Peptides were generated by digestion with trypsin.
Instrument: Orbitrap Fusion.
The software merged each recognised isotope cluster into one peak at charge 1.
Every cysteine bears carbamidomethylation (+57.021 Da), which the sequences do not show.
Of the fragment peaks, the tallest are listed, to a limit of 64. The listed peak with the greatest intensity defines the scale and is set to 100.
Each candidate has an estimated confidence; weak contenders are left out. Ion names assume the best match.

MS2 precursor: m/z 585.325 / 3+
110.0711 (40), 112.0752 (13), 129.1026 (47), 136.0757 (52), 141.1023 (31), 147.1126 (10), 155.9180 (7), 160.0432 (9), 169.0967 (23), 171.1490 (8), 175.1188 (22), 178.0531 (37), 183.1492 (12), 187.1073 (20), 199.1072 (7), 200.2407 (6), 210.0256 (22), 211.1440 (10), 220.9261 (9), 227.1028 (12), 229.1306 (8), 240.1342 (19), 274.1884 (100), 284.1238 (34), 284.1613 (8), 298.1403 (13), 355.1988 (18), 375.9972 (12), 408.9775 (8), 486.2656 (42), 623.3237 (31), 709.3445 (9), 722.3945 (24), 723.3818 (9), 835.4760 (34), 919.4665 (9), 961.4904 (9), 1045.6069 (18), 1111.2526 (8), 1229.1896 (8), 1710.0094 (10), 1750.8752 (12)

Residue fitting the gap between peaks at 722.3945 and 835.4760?
That is a gap of 113.0815, so it matches leucine or isoleucine (L/I) (residue mass 113.0841).

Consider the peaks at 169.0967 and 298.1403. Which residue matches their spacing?
The two peaks differ by 129.0436; this matches glutamate (E), residue mass 129.0426.

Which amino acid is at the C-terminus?
Arginine [R].

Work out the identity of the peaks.
274.1884 y2 | 486.2656 y4 | 110.0711 imm. H | 835.4760 y7 | 284.1238 int PAD | 141.1023 a2 | 623.3237 y5 | 722.3945 y6 | 169.0967 b2 | 175.1188 y1 | 355.1988 int PEK | 1045.6069 y9 | 298.1403 b3 | 183.1492 int PI-28 | 227.1028 int PE | 211.1440 int PI | 709.3445 b7 | 199.1072 int PE-28

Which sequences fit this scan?
APEKPADPIIVHPDVR (confident, 99%)

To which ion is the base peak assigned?
The annotation at m/z 274.1884 is y2, which stands for the last 2 residues (VR), charge 1+.

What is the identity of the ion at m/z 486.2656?
m/z 486.2656 = y4; the last 4 residues (PDVR), charge 1+.